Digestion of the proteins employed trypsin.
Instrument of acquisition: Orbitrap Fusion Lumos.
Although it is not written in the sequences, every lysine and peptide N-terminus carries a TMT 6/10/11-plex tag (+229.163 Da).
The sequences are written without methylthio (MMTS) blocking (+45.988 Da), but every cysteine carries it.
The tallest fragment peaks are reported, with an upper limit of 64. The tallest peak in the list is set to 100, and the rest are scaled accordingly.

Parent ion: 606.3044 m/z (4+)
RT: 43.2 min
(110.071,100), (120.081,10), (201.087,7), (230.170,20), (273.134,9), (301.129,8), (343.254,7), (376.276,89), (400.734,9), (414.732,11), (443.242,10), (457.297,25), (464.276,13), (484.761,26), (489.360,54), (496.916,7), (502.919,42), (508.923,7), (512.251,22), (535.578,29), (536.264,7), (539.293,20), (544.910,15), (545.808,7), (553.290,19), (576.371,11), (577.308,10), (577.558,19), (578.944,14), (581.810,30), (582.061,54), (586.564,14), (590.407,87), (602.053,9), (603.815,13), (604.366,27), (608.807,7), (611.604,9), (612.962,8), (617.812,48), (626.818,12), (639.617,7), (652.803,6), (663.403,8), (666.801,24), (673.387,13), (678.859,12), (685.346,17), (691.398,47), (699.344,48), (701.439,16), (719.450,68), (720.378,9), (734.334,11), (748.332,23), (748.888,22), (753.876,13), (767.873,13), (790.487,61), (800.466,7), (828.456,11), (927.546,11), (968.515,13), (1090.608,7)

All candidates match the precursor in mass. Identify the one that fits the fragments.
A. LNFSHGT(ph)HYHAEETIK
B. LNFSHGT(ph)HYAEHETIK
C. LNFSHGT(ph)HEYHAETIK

(C)
Matching b and y ions: 13 for A, 13 for B and 21 for C.

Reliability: almost certain
Peak assignments: {"376.28": "y1", "489.36": "y2", "590.41": "y3", "719.45": "y4", "790.49": "y5", "927.55": "y6", "464.28": "y6++", "1090.61": "y7", "545.81": "y7++", "678.86": "y9++", "343.25": "b1", "457.30": "b2", "604.37": "b3", "691.40": "b4", "828.46": "b5", "414.73": "b5++", "443.24": "b6++", "666.80": "b9++", "748.33": "b10++", "544.91": "b11+++", "611.60": "b13+++", "701.44": "y4-H2O", "720.38": "y10-H3PO4++", "748.89": "y11-H3PO4++", "673.39": "b4-H2O", "968.52": "b7-H3PO4", "484.76": "b7-H3PO4++", "553.29": "b8-H3PO4++", "617.81": "b9-H3PO4++", "699.34": "b10-H3PO4++", "767.87": "b11-H3PO4++", "576.37": "a3", "663.40": "a4", "800.47": "a5", "581.81": "parent-H3PO4++++", "602.05": "parent-NH3++++", "201.09": "AE internal", "273.13": "YH-CO internal", "301.13": "YH internal", "110.07": "immonium H", "120.08": "immonium F", "230.17": "cleaved tag", "582.06": "parent-H3PO4++++ isotope"}